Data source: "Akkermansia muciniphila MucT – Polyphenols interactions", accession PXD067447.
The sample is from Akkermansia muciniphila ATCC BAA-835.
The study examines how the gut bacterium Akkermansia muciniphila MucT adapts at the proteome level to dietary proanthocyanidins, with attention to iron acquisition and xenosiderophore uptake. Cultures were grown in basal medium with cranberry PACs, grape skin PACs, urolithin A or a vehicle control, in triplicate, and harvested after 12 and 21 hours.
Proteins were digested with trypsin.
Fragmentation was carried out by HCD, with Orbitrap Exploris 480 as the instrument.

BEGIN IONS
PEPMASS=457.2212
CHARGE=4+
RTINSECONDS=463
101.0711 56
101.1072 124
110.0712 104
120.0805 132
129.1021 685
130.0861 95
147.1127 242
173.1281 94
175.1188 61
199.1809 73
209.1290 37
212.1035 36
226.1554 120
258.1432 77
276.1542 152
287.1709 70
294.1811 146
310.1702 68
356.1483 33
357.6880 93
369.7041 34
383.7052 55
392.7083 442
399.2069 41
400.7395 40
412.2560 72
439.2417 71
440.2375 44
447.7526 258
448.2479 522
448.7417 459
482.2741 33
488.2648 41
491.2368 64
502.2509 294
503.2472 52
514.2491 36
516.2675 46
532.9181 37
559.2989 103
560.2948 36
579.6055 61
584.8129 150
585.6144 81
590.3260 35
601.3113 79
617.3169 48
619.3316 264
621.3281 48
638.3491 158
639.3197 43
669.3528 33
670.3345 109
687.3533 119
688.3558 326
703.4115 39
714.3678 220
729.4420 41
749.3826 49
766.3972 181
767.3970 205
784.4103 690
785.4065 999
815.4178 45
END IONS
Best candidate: AGTGHEEGSGKTPTGHFR
Confidence: 90%
Theoretical neutral mass: 1824.8503 Da
Intensity explained: 12%
Bonds covered: 7 of 17
Source protein: ErfK/YbiS/YcfS/YnhG family protein (Amuc_1696, B2UM70)
Residues: 34-51
Measured neutral mass: 1824.856 Da
Order not shown by the fragments: G2-T3, G4-K11, G15-F17
Ion assignments:
714.3678 y6
120.0805 Imm-F
101.1072 Imm-K
110.0712 Imm-H
357.6880 y6^2
585.6144 y17^3
175.1188 y1
101.0711 a2
617.3169 y5
516.2675 y4
815.4178 y7
399.2069 y7-H2O^2
532.9181 y15^3
212.1035 b3-H2O